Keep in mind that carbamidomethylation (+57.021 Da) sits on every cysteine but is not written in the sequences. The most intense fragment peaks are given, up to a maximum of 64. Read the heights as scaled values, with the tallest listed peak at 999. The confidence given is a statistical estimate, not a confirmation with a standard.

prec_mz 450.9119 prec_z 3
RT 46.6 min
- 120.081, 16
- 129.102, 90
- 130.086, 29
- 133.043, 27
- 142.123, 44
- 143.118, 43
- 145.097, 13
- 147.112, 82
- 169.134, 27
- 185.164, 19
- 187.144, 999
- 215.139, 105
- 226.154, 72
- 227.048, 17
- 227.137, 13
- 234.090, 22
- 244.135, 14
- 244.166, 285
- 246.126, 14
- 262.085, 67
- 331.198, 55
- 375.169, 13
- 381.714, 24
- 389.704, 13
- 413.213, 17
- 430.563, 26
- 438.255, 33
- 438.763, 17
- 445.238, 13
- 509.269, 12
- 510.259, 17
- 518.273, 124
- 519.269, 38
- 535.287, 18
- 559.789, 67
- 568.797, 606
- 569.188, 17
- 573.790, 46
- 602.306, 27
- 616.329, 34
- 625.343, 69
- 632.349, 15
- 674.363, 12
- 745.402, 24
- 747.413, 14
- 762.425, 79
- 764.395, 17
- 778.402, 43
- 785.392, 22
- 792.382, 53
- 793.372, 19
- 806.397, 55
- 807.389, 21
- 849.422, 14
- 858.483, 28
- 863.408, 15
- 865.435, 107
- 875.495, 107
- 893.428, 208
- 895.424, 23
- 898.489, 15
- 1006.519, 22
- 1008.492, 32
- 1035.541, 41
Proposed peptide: TLTCLARGFSPK [very strong, 99%]
Molecular formula: C59H99N17O17S | Calculated monoisotopic mass: 1349.7126 Da | Bonds covered: 9 of 11 | Neutral mass: 1349.714 Da | Order not fixed by the main ion series: A6-R7, G8-F9
Peak identities: 120.081 (imm. F); 129.102 (y1-H2O); 130.086 (y1-NH3); 133.043 (imm. C(cam)); 147.112 (y1); 187.144 (a2); 215.139 (b2); 226.154 (y2-H2O); 227.137 (y2-NH3); 234.090 (int(TC-CO)); 244.166 (y2); 262.085 (int(TC)); 331.198 (y3); 375.169 (int(LTC)); 381.714 (y7^2); 438.255 (y8^2); 445.238 (precursor-NH3^3); 509.269 (y9-H2O^2); 518.273 (y9^2); 535.287 (y5); 559.789 (y10-H2O^2); 568.797 (y10^2); 616.329 (y11-H2O^2); 625.343 (y11^2); 674.363 (y6-NH3); 745.402 (y7-NH3); 762.425 (y7); 858.483 (y8-NH3); 1035.541 (y9)

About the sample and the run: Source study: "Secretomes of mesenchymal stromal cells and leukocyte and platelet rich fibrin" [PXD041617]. The biological source of the sample is Homo sapiens. Recorded for this sample: material: L-PRF conditioned medium; extract: conditioned medium, 3 kDa ultrafiltration. Proteins were proteolysed with trypsin. Setup: LTQ Orbitrap Elite, HCD.